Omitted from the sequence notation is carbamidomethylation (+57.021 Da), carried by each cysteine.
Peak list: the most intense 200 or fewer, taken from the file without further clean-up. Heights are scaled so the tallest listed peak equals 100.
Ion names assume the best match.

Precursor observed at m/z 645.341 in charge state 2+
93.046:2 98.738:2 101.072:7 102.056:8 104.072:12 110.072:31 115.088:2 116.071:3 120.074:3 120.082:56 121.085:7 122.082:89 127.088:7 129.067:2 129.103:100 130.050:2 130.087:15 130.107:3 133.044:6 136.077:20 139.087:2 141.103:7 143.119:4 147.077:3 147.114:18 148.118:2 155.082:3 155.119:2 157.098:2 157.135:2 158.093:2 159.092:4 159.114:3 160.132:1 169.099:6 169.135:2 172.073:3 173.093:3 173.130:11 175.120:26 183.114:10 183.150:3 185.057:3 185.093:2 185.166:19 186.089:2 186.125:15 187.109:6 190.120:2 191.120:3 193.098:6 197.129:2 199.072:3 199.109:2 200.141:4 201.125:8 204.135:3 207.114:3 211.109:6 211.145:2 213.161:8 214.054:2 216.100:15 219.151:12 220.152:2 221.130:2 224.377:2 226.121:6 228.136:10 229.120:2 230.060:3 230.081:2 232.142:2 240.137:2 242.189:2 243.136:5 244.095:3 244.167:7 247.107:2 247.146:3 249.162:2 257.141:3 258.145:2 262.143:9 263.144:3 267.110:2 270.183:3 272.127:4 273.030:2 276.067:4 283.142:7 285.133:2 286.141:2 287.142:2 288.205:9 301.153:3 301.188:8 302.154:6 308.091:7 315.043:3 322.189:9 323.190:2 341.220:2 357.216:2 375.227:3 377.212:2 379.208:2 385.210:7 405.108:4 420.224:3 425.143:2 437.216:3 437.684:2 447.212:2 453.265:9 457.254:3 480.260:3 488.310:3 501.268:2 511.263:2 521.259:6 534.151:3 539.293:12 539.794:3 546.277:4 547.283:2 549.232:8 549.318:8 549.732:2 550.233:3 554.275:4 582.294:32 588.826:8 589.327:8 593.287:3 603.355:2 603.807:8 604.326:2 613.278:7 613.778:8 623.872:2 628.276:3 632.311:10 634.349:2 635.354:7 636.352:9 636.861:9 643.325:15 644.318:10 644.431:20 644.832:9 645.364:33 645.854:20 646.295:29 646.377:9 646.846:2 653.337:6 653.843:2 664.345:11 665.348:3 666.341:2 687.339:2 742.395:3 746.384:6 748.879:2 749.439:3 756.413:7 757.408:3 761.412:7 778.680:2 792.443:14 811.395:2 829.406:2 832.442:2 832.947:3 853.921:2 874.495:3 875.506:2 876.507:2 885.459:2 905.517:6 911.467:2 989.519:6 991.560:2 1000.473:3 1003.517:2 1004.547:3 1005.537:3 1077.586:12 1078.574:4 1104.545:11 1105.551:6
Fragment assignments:
129.103	y1-H2O
130.087	y1-NH3
130.107	y1-H2O isotope
147.114	y1
148.118	y1 isotope
169.099	b2-NH3
186.125	b2
262.143	y2
263.144	y2 isotope
283.142	b3-H2O
301.153	b3
357.216	y3-H2O
375.227	y3
488.310	y4
687.339	b7
761.412	y7
874.495	y8
875.506	y8 isotope
876.507	y8 2nd isotope
989.519	y9
1104.545	y10
1105.551	y10 isotope
Best match: GKDDLSADLLDK, probability 0.90
Theoretical neutral mass: 1288.6511 Da; Share of listed intensity explained: 18%; Cleavages seen: 9 of 11; Order not fixed by the main ion series: G1-K2, S6-A7

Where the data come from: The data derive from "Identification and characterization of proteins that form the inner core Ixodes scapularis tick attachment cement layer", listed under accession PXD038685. Species in the dataset: Ixodes scapularis and Oryctolagus cuniculus. The study identifies proteins forming the inner core layer of Ixodes scapularis attachment cement, aiming to find targets whose disruption would prevent tick feeding. Cement was isolated by laser-capture microdissection from cryosections of rabbit skin biopsies at sites where adult female ticks had been attached for 6 h or 24 h, and proteins were identified by LC-MS/MS, with unfed tick mouthparts used for comparison. Recorded for this sample: extract: urea protein extract, trypsin digest. The protein sample was treated with trypsin for digestion. Acquisition instrument: Q Exactive HF.